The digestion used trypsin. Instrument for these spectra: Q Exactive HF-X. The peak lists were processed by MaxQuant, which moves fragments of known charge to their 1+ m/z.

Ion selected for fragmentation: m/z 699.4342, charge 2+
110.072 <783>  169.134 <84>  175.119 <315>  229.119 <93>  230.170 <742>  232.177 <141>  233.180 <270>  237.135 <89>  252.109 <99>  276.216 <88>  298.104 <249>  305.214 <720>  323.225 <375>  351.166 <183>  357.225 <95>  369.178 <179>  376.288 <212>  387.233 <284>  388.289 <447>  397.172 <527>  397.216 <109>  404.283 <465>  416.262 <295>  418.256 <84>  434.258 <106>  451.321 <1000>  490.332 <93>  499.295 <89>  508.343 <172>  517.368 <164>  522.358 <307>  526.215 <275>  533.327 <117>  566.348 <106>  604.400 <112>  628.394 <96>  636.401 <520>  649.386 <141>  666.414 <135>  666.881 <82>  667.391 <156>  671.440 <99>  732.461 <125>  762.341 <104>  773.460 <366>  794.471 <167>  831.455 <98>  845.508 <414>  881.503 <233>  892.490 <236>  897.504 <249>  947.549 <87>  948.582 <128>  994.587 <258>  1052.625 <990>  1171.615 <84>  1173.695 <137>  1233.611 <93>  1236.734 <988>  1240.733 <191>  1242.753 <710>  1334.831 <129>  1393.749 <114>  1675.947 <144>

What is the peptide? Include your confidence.
(tmtpro)-VLSGASQK(tmtpro)
Chance of being right: 0.98

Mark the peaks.
y1+ at 451.32; y3+ at 666.41; y5+ at 794.47; y6+ at 881.50; y7+ at 994.59; b1+ at 404.28; b2+ at 517.37; b3+ at 604.40; b5+ at 732.46; b7+ at 947.55; y3-NH3+ at 649.39; a1+ at 376.29; tag ion at 305.21

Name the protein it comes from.
Pyruvate dehydrogenase E1 component subunit alpha, somatic form, mitochondrial (PDHA1, P08559), residues 11 to 18.